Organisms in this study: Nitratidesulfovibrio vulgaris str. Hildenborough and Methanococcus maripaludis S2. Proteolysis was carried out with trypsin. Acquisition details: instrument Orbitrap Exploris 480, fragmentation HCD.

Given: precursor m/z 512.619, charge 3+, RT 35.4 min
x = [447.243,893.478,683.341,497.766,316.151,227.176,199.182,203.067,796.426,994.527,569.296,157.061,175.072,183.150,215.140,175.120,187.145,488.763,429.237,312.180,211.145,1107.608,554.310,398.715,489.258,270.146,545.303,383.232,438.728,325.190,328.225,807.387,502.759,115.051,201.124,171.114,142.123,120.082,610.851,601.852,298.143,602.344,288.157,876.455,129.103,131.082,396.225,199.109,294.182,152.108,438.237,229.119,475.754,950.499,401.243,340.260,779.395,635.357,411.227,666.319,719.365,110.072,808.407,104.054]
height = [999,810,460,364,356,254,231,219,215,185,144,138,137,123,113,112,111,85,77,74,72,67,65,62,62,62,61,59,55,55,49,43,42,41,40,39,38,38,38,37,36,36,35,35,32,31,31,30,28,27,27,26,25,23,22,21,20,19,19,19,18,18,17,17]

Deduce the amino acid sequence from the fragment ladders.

Precursor m/z 512.619, charge 3+, neutral mass 1534.835 Da.

Reading the y ions from the C-terminus, with water plus a proton (19.018) as the start:
y1 175.120: +156.102 = R
y2 312.180: +137.060 = H
y4 569.296: +257.116 = possibly A + W, or E + Q (order not shown)
y5 683.341: +114.045 = N
y6 796.426: +113.085 = L/I
y7 893.478: +97.052 = P
y8 994.527: +101.049 = T
y9 1107.608: +113.081 = L/I
Subtract the last y ion from the whole peptide (MH+): 428.23 = residues left unassigned

Take a proton (1.007) as the start and read the b series from the N-terminus:
b2 203.067: +202.060 = possibly A + M, or C + V, or D + S (order not shown)
b3 316.151: +113.084 = L/I
b4 429.237: +113.086 = L/I

What the steps support is (202.060 Da)LLLTPLN(257.116 Da)HR; they leave the rest open. Any L could be I.

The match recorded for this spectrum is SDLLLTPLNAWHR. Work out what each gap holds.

202.060 Da is SD, whose residues add up to 202.059.
257.116 Da is AW, whose residues add up to 257.116.
The peptide's calculated mass is 1534.826 Da.

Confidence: confident
Annotated peaks: 110.07 (imm. H), 171.11 (int(TP-CO)), 175.07 (a2), 175.12 (y1), 183.15 (int(PL-CO)), 187.15 (int(LT-CO)), 199.11 (int(TP)), 199.18 (int(LL-CO)), 201.12 (int(DL-CO)), 203.07 (b2), 211.15 (int(PL)), 215.14 (int(LT)), 227.18 (int(LL)), 229.12 (int(DL)), 288.16 (a3), 298.14 (b3-H2O), 312.18 (y2), 316.15 (b3), 325.19 (int(PLN)), 328.23 (int(LLT)), 340.26 (int(LLL)), 396.23 (int(PLNA)), 398.72 (y6^2), 401.24 (a4), 411.23 (b4-H2O), 429.24 (b4), 438.73 (y7-NH3^2), 447.24 (y7^2), 488.76 (y8-H2O^2), 489.26 (y8-NH3^2), 497.77 (y8^2), 545.30 (y9-H2O^2), 554.31 (y9^2), 569.30 (y4), 601.85 (y10-H2O^2), 610.85 (y10^2), 666.32 (y5-NH3), 683.34 (y5), 719.37 (int(PLNAWH)), 779.40 (y6-NH3), 796.43 (y6), 876.46 (y7-NH3), 893.48 (y7), 994.53 (y8), 1107.61 (y9)